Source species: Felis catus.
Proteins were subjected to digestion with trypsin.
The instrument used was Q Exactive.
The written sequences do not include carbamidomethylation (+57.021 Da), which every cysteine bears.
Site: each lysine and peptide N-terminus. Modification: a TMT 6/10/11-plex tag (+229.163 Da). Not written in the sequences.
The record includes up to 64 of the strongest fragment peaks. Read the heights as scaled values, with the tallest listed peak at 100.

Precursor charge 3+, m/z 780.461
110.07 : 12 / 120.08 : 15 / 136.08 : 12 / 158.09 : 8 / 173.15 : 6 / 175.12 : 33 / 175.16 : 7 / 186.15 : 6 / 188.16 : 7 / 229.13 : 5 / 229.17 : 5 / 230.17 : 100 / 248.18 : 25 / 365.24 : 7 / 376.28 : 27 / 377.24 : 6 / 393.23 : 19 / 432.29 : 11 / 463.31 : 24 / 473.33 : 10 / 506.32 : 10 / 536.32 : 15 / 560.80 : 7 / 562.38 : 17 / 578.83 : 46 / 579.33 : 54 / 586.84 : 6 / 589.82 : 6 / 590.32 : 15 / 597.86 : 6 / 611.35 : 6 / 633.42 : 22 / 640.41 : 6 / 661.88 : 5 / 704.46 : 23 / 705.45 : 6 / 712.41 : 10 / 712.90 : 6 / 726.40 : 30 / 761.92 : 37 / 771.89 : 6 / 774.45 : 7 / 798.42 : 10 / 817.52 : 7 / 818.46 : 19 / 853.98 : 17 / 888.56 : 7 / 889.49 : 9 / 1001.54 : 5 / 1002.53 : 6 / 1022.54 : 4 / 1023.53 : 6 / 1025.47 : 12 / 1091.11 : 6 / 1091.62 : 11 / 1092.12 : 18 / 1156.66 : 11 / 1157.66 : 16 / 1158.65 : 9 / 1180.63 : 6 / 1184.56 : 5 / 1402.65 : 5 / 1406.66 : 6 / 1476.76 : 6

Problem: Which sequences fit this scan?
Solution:
- YIKPTCTEALAAVSK (confidence 99%)

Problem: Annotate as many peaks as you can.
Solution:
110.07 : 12 ? / 120.08 : 15 ? / 136.08 : 12 imm Y / 158.09 : 8 ? / 173.15 : 6 ? / 175.12 : 33 ? / 175.16 : 7 ? / 186.15 : 6 ? / 188.16 : 7 ? / 229.13 : 5 ? / 229.17 : 5 ? / 230.17 : 100 tag ion / 248.18 : 25 ? / 365.24 : 7 a1 / 376.28 : 27 y1 / 377.24 : 6 ? / 393.23 : 19 b1 / 432.29 : 11 b3^2+ / 463.31 : 24 y2 / 473.33 : 10 ? / 506.32 : 10 b2 / 536.32 : 15 ? / 560.80 : 7 ? / 562.38 : 17 y3 / 578.83 : 46 ? / 579.33 : 54 ? / 586.84 : 6 ? / 589.82 : 6 ? / 590.32 : 15 ? / 597.86 : 6 ? / 611.35 : 6 b6^2+ / 633.42 : 22 y4 / 640.41 : 6 ? / 661.88 : 5 b7^2+ / 704.46 : 23 y5 / 705.45 : 6 ? / 712.41 : 10 ? / 712.90 : 6 ? / 726.40 : 30 b8^2+ / 761.92 : 37 b9^2+ / 771.89 : 6 ? / 774.45 : 7 p-H2O^3+ / 798.42 : 10 ? / 817.52 : 7 y6 / 818.46 : 19 b10^2+ / 853.98 : 17 b11^2+ / 888.56 : 7 y7 / 889.49 : 9 b12^2+ / 1001.54 : 5 ? / 1002.53 : 6 ? / 1022.54 : 4 ? / 1023.53 : 6 ? / 1025.47 : 12 ? / 1091.11 : 6 ? / 1091.62 : 11 ? / 1092.12 : 18 ? / 1156.66 : 11 ? / 1157.66 : 16 ? / 1158.65 : 9 ? / 1180.63 : 6 ? / 1184.56 : 5 ? / 1402.65 : 5 ? / 1406.66 : 6 ? / 1476.76 : 6 ?

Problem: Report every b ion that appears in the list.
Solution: b1, b2, b3, b6, b7, b8, b9, b10, b11 and b12.

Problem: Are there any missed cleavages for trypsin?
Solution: Zero missed sites.

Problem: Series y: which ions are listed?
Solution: y1, y2, y3, y4, y5, y6 and y7.